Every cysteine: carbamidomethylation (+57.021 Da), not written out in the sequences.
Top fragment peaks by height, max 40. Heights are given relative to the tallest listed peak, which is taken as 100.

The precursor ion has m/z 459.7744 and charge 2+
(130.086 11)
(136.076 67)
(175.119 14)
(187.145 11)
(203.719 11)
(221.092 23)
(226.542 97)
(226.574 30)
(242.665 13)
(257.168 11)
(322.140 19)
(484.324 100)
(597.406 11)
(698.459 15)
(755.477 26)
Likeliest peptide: YGTIPIVR [0.99]
PTMs: none; Chemical formula: C43H71N11O11; Calculated mass: 917.5335 Da; Intensity explained: 63%; Bonds covered: 5 of 7; Species: Fervidobacterium gondwanense
Marked peaks: {"175.119": "y1", "484.324": "y4", "242.665": "y4(2+)", "597.406": "y5", "698.459": "y6", "755.477": "y7", "221.092": "b2", "322.140": "b3", "136.076": "imm Y"}

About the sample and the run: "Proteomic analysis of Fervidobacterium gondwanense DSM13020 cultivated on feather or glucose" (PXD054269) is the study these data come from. The sample comes from Fervidobacterium gondwanense DSM 13020. Recorded for this sample: strain: DSM 13020; genome: CP126501. For digestion, trypsin was used. MS/MS acquired on Orbitrap Exploris 480.